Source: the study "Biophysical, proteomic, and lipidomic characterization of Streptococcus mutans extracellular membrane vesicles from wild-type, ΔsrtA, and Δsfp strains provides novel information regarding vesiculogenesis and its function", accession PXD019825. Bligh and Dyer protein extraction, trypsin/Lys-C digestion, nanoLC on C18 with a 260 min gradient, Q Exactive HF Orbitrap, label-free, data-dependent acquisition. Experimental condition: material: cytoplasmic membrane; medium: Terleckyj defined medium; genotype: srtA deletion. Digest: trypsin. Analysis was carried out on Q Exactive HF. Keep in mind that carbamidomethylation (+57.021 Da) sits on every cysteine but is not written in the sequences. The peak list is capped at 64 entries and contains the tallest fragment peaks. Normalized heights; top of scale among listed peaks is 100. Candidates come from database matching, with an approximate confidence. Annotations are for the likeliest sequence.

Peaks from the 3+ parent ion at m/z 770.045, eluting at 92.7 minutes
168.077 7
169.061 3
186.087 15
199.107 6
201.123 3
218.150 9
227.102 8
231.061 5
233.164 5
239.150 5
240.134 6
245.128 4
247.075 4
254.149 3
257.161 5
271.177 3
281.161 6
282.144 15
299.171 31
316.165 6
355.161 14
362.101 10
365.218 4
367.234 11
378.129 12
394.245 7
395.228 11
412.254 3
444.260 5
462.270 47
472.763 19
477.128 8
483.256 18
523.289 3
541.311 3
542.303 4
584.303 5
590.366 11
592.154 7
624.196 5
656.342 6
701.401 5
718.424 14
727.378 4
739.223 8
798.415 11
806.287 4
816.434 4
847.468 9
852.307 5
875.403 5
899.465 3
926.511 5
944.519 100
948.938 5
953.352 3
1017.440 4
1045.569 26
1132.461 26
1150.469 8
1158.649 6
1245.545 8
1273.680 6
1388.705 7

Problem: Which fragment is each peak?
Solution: 168.077 [b2-H2O], 169.061 [b2-NH3], 186.087 [b2], 199.107 [int TP], 201.123 [y2-NH3], 218.150 [y2], 227.102 [int PE], 231.061 [int DD], 245.128 [int PF], 247.075 [int DM], 257.161 [int QK], 271.177 [a3], 281.161 [b3-H2O], 282.144 [b3-NH3], 299.171 [b3], 316.165 [int PFA], 355.161 [int PEQ], 362.101 [int DDM], 365.218 [y3], 378.129 [int FDD], 394.245 [b4-H2O], 395.228 [b4-NH3], 412.254 [b4], 444.260 [y4-H2O], 462.270 [y4], 472.763 [y8(2+)], 477.128 [int DDMD], 483.256 [int PEQK], 523.289 [y9(2+)], 541.311 [b5-H2O], 590.366 [y5], 656.342 [b6-H2O], 701.401 [y6-NH3], 718.424 [y6], 727.378 [int PEQKPF], 847.468 [y7], 875.403 [y15(2+)], 926.511 [y8-H2O], 944.519 [y8], 948.938 [y16(2+)], 1017.440 [b9-H2O], 1045.569 [y9], 1132.461 [b10-H2O], 1150.469 [b10], 1158.649 [y10], 1245.545 [b11-H2O], 1273.680 [y11], 1388.705 [y12]

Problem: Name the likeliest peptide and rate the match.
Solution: QGLLFDDMDDLTPEQKPFAK
Estimated confidence: 0.99
Runners-up: none in contention

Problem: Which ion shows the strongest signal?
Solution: Ion y8 is the peak at m/z 944.519: the last 8 residues (PEQKPFAK), charge 1+.

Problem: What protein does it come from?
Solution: Malolactic enzyme (IGS65_008360, A0AAX1K1Q5), residues 326 to 345.